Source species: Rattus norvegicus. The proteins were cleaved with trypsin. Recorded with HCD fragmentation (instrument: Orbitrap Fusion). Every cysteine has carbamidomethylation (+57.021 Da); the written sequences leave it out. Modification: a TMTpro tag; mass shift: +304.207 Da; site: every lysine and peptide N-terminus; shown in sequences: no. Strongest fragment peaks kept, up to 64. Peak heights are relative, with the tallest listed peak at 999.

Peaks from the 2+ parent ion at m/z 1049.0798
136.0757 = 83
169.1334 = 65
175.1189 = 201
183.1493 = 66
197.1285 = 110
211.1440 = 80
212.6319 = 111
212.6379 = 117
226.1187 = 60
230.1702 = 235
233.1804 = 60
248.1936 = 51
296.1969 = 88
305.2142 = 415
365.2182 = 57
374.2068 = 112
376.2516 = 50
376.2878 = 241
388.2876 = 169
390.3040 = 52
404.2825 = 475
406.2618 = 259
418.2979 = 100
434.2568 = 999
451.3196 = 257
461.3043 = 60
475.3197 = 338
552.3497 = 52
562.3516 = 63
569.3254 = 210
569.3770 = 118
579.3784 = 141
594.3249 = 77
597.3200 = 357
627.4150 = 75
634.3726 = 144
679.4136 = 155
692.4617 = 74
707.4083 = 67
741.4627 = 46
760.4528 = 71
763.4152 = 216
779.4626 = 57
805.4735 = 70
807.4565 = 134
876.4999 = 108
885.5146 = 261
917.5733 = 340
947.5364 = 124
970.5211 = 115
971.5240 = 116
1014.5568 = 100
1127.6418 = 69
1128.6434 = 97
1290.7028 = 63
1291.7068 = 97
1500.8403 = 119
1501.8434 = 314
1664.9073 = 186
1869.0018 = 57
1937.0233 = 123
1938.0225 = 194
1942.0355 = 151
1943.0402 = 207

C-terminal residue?
Arginine (R)

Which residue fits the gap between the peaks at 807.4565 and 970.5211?
Gap of 163.0646 observed, consistent with residue mass 163.0633 for tyrosine (Y).

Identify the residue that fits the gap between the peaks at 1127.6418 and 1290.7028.
Observed difference: 163.0610. Matching residue: tyrosine (Y). Residue mass: 163.0633.

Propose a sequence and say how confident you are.
EYPLYIEGSATPVVVR [99%]

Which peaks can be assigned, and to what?
b1 (434.2568), tag ion (305.2142), b2 (597.3200), y9 (885.5146), a1 (406.2618), a2 (569.3254), y1 (175.1189), b4 (807.4565), y14 (1500.8403), y5 (569.3770), b5 13C (971.5240), b5 (970.5211), internal-YPL (374.2068), y10 (1014.5568), y12 13C (1291.7068), y11 13C (1128.6434), internal-PVV (296.1969), imm Y (136.0757), y11 (1127.6418), y12 (1290.7028), a4 (779.4626), y5-NH3 (552.3497), y7 (741.4627)